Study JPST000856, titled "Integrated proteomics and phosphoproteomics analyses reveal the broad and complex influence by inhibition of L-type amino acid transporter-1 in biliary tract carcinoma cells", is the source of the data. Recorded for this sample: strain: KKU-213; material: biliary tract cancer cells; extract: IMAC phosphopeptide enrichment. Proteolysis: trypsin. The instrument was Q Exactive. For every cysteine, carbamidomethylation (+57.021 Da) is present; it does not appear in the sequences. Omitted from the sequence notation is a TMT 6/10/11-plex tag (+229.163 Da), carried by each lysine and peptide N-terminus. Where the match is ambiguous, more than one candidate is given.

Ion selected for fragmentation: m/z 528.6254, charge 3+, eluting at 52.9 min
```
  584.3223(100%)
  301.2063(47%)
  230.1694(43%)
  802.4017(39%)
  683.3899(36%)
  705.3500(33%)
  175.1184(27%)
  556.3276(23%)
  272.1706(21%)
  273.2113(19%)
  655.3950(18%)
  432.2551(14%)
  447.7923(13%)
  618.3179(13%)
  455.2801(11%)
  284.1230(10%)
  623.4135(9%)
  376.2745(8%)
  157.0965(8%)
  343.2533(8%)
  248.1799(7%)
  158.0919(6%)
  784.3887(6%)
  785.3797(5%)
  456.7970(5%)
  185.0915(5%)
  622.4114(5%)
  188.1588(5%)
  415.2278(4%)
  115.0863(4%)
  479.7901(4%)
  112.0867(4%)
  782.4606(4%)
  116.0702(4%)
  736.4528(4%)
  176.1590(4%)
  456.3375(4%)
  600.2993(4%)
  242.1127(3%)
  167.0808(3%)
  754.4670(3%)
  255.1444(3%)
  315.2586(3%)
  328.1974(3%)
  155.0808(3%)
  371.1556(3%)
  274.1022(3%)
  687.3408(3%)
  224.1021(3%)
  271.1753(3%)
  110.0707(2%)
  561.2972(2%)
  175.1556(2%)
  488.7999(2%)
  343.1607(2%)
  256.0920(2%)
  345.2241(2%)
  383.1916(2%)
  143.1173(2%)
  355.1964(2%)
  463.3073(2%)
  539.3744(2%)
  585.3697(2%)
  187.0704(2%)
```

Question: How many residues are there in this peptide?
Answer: Number of residues: 14.

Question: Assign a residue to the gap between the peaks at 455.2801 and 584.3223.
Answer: Gap: 129.0422 | Match: glutamate (E) | Residue mass: 129.0426

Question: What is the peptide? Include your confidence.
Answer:
#1 APGEVVPSGESGLR	99%

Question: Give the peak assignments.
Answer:
Imm-R-NH3: 112.0867
internal PG: 155.0808
internal PS-CO: 157.0965
y(1)-NH3: 158.0919
internal PS-H2O: 167.0808
y(1): 175.1184
internal PS: 185.0915
internal GE: 187.0704
internal PSG-H2O: 224.1021
cleaved tag: 230.1694
internal PSG: 242.1127
internal SGE-H2O: 256.0920
y(2)-NH3: 271.1753
a(1): 273.2113
internal SGE: 274.1022
internal PGE: 284.1230
b(1): 301.2063
y(3)-NH3: 328.1974
y(3): 345.2241
internal PSGE: 371.1556
internal PGEV: 383.1916
y(4)-NH3: 415.2278
y(4): 432.2551
b(3): 455.2801
a(4): 556.3276
y(5): 561.2972
b(4): 584.3223
y(6): 618.3179
a(5): 655.3950
b(5): 683.3899
y(7)-H2O: 687.3408
y(7): 705.3500
a(6): 754.4670
b(6): 782.4606
y(8)-H2O: 784.3887
y(8)-NH3: 785.3797
y(8): 802.4017